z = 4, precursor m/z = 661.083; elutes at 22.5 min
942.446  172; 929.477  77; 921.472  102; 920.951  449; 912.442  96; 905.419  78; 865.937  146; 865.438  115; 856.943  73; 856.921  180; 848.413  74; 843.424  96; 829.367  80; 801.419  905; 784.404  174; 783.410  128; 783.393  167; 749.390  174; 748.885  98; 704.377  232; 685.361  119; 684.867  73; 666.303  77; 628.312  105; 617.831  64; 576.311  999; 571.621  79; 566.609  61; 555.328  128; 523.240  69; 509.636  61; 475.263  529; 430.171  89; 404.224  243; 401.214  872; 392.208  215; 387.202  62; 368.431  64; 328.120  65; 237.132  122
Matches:
#1 VHNWEYLGKQLQSEQPQTAAARS [99%]
Chemical formula: C115H177N35O37; Monoisotopic mass: 2640.3045 Da; Cleavages seen: 13 of 22; Source protein: V-type proton ATPase subunit H (Atp6v1h, Q8BVE3); Location: 461-483; Measured neutral mass: 2640.303 Da; Order taken from the database: V1-H2, N3-E5, G8-Q10, S13-E14, A20-S23
Fragment assignments:
mz,ion
576.311,y6
801.419,y8
401.214,y8++
475.263,y5
920.951,b15++
404.224,y4
704.377,y7
392.208,y8-H2O++
856.921,b14++
749.390,b12++ isotope
784.404,y8-NH3
942.446,b7
783.393,b13-H2O++
783.410,y8-H2O
237.132,b2
628.312,b10++
748.885,b12++
912.442,y9-NH3
430.171,NWE internal
829.367,b6
571.621,b14+++
666.303,b5
929.477,y9
848.413,b14-NH3++
684.867,b11++
387.202,y4-NH3

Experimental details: Source organism: Mus musculus. Prep note: protease digestion skipped. The instrument was timsTOF HT.